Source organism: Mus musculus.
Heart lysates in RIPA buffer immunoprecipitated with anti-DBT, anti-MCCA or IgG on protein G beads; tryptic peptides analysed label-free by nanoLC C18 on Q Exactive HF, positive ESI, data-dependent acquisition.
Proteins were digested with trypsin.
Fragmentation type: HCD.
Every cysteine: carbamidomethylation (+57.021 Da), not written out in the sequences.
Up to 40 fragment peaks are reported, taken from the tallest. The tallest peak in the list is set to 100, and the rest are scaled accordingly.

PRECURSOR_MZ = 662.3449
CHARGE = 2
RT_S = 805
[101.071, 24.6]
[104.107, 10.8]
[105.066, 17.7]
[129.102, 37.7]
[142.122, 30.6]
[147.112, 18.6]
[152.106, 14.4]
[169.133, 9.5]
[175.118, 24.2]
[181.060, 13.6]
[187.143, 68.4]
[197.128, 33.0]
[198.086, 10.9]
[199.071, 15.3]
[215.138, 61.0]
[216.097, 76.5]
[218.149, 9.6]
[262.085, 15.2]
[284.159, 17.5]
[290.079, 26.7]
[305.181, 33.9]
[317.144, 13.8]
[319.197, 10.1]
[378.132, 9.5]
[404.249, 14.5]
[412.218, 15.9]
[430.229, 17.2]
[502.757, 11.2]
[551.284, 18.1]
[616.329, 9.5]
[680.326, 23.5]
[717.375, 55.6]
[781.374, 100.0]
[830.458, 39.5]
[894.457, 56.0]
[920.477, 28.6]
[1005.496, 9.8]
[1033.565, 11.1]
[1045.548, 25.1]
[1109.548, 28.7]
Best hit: LTSQITEM(ox)VSAK
Estimated probability: 99%
Modified residues: oxidation on M8
Molecular formula: C55H98N14O21S
Theoretical neutral mass: 1322.6752 Da
Precursor mass error: +0.1 ppm
Protein match: Obscurin (Obscn, A2AAJ9)
Protein positions: 6488-6499
Organism: Mus musculus
Annotated peaks: 101.071 is immonium Q | 129.102 is y1-18 | 147.112 is y1 | 187.143 is a2 | 197.128 is b2-18 | 198.086 is int SQ-18 | 215.138 is b2 | 216.097 is int SQ | 218.149 is y2 | 284.159 is b3-18 | 305.181 is y3 | 317.144 is int TSQ | 378.132 is int TEM(ox) | 404.249 is y4 | 412.218 is b4-18 | 430.229 is b4 | 502.757 is y9-18(2+) | 551.284 is y5 | 616.329 is y6-64 | 680.326 is y6 | 717.375 is y7-64 | 781.374 is y7 | 830.458 is y8-64 | 894.457 is y8 | 1005.496 is y9-17 | 1045.548 is y10-64 | 1109.548 is y10